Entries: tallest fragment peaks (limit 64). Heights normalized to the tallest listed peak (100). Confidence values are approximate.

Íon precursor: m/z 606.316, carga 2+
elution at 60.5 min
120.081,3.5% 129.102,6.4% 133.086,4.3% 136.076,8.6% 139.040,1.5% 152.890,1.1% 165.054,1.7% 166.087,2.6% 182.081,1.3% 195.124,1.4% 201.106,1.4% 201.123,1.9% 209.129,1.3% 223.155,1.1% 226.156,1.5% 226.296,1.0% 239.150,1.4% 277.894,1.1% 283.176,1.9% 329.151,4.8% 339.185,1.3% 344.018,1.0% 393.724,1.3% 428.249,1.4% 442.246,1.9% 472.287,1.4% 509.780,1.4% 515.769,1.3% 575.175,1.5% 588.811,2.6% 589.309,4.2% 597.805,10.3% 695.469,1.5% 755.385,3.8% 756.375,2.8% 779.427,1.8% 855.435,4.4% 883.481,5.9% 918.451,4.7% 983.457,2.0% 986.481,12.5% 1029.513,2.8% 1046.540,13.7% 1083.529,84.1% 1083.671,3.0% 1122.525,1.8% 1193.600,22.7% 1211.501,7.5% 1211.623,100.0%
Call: KPMVRDGVYF
Reliability: 99%
Chemical formula: C56H86N14O14S
Calculated mass: 1210.6169 Da
Bonds covered: 6 of 9
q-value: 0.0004
Protein's organism: Homo sapiens
Ions assigned: [(1211.623, "prec"), (1083.529, "y9"), (1046.540, "b9"), (986.481, "y8"), (597.805, "prec-NH3++"), (136.076, "immonium Y"), (883.481, "b8"), (329.151, "y2"), (855.435, "y7"), (120.081, "immonium F"), (756.375, "y6"), (1029.513, "b9-NH3"), (166.087, "y1"), (442.246, "b8++"), (226.156, "b2"), (339.185, "b3-H2O"), (209.129, "b2-NH3")]

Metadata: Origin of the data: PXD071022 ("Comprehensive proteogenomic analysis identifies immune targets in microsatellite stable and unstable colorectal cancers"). The sample comes from Homo sapiens. Experimental condition: material: primary tumor tissue (colon); clinical group: colorectal adenocarcinoma; extract: HLA class I peptides (W6/32 immunoprecipitation). The experiment did not involve protease digestion of the sample. Instrument = Orbitrap Ascend.